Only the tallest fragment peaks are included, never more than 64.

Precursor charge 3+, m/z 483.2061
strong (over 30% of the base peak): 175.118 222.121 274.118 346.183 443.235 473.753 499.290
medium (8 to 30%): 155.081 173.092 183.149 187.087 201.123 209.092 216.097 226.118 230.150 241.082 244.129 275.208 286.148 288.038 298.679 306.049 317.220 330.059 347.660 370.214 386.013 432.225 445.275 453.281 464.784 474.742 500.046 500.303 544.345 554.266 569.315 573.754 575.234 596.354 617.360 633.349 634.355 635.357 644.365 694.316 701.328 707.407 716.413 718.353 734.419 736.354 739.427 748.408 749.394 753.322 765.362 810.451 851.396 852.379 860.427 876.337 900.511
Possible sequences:
  DWDKESDEPGGGR: 0.90
Theoretical neutral mass: 1446.6012 Da
Intensity explained: 28%
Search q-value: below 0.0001
Measured neutral mass: 1446.596 Da
Residues the ladder does not order: D1-W2, D3-D7
Peaks accounted for: 175.118 (y1), 346.183 (y4), 443.235 (y5), 222.121 (y5 2+), 573.754 (y11 2+), 876.337 (b7), 554.266 (y6-H2O), 274.118 (a2)
Probable co-eluting peptide: KNPLPPSVGVADKK (3+, m/z 483.95): 275.208 (y2), 453.281 (b4), 617.360 (y6), 734.419 (b7), 900.511 (y9)

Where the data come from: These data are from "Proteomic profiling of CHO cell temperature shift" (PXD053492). Sample from Cricetulus griseus. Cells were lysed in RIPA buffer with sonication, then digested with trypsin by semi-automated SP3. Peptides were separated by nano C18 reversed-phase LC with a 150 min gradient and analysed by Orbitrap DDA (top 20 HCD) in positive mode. Sample details: strain: CHO-K1 (monoclonal antibody producing); material: cells; medium: SFM-II; treatment: temperature shift to 31 °C. Proteolysis: trypsin. The fragmentation method was HCD, and the measurements were made on Orbitrap Eclipse.